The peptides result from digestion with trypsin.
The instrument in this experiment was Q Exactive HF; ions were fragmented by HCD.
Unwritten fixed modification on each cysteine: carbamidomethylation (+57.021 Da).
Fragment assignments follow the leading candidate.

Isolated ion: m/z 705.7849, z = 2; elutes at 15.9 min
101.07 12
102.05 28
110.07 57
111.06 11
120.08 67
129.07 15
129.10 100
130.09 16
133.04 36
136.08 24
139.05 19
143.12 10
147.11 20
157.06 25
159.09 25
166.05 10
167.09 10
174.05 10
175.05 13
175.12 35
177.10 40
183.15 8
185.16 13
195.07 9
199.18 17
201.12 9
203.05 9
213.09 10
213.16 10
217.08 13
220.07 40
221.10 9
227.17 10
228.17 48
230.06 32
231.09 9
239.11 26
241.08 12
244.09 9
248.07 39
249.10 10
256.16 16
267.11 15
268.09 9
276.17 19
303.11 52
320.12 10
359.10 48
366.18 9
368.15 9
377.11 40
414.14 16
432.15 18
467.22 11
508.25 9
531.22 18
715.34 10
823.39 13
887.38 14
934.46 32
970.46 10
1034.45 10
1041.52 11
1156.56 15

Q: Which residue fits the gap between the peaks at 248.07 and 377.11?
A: The spacing of 129.04 matches glutamate (E), whose residue mass is 129.04.

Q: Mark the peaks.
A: y(1) +M(+15.99) (166.05) | y(2) +H (303.11) | y(3) +E (432.15) | y(4) +V (531.22) | y(6) +AI (715.34) | y(8) +GD (887.38) | y(9) +F (1034.45) | b(2) +CS (248.07) | b(3) +E (377.11) | y(2)-CH4SO (239.11) | y(3)-CH4SO (368.15) | y(3)-H2O (414.14) | y(4)-CH4SO (467.22) | y(8)-CH4SO (823.39) | y(9)-CH4SO (970.46) | b(2)-H2O (230.06) | b(3)-H2O (359.10) | a(1) (133.04) | a(2) (220.07) | internal GDA (244.09) | internal FGD (320.12) | internal VEH (366.18) | imm. E (102.05) | imm. H (110.07) | imm. F (120.08)

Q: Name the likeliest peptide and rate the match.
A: CSEFGDAIVEHM(+15.99) - 99%

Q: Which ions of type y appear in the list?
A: y1, y2, y3, y4, y6, y8 and y9.

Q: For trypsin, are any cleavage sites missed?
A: Zero missed sites.

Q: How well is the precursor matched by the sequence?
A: The mass error is -2.8 ppm, as the calculated m/z is 705.7869.

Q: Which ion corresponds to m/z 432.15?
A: m/z 432.15 is labelled y(3), which refers to the last 3 residues (EHM), charge 1+.